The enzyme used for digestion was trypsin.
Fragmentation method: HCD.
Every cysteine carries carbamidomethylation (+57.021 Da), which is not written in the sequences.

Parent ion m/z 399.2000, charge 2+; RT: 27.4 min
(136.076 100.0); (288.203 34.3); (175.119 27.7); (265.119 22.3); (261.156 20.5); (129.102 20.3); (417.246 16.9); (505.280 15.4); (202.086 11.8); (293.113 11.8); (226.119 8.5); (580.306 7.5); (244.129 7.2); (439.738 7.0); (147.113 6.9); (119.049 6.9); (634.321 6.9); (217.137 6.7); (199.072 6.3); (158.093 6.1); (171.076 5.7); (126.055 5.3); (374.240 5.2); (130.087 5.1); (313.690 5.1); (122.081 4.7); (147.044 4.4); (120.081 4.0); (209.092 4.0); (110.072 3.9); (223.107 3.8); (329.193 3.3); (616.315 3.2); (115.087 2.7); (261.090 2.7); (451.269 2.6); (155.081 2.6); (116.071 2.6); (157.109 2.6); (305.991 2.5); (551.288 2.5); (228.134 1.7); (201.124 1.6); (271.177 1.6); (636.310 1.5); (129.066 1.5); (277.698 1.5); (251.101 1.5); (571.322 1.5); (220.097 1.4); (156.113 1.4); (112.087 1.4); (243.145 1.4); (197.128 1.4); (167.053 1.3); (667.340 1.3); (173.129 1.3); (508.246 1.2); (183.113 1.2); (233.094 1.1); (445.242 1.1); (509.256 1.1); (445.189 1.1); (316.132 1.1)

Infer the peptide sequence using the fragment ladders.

Precursor neutral mass is 796.385 Da (m/z 399.2000, charge state 2+).

y ions: C-terminus first, starting mass water plus a proton (19.018):
y1 147.113: +128.095 = K
y2 261.156: +114.043 = N
y3 374.240: +113.084 = L/I
y4 505.280: +131.040 = M
y5 634.321: +129.041 = E
The gap from the last y ion to the whole peptide (MH+) is 163.07, which corresponds to Y

Answer: the peptide is YEMINK, with calculated mass 796.379 Da. Telling L from I takes more than these masses.

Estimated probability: 90%
Peak labels:
147.11	y1
261.16	y2
374.24	y3
505.28	y4
634.32	y5
293.11	b2
129.10	y1-H2O
130.09	y1-NH3
243.15	y2-H2O
244.13	y2-NH3
616.32	y5-H2O
265.12	a2
228.13	internal IN
233.09	internal EM-CO
261.09	internal EM
136.08	immonium Y